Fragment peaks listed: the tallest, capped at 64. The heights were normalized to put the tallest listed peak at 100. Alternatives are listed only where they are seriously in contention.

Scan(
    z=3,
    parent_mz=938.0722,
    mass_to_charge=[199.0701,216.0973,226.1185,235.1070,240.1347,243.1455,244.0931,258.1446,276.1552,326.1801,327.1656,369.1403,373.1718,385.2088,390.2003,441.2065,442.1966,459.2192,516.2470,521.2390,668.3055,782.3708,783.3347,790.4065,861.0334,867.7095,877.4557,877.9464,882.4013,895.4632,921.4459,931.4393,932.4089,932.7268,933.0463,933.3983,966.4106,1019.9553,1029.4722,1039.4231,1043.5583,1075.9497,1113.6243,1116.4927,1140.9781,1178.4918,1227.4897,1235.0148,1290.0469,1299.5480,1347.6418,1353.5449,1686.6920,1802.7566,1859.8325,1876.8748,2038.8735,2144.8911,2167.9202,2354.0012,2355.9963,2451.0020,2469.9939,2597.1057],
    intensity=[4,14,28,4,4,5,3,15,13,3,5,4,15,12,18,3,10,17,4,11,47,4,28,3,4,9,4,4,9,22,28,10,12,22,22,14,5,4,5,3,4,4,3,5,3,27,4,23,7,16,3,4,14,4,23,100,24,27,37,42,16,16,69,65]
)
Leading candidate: TNKDGEEYSSGRDEQSFVDFMNEK
ID confidence: near certain
Molecular formula: C117H174N32O47S; Precursor mass error: +0.6 ppm; Explained intensity: 49%; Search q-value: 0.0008; Protein match: protein disulfide-isomerase (NEMVEDRAFT_v1g239368, A7RMG9); Location: 224-247; Protein's organism: Nematostella vectensis; Precursor neutral mass: 2811.195 Da; Stretches of unproven order: T1-N2, Y8-Q15, E23-K24
Fragment matches:
199.0701	b2-NH3
216.0973	b2
235.1070	int(SF)
243.1455	int(NK)
244.0931	int(NE)
258.1446	y2-H2O
276.1552	y2
326.1801	b3-H2O
327.1656	b3-NH3
373.1718	y3-NH3
390.2003	y3
441.2065	b4-H2O
442.1966	b4-NH3
459.2192	b4
516.2470	b5
521.2390	y4
668.3055	y5
783.3347	y6
882.4013	y7
1019.9553	y17^2
1029.4722	y8
1075.9497	y18-NH3^2
1116.4927	y9
1235.0148	y21^2
1290.0469	y22-H2O^2
2038.8735	y17
2144.8911	b19
2167.9202	y18
2354.0012	y20
2451.0020	y21-H2O
2597.1057	y22

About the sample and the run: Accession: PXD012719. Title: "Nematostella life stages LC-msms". Source organism: Nematostella vectensis. Digestion protease: trypsin. Instrument = Q Exactive. The software merged each recognised isotope cluster into one peak at charge 1.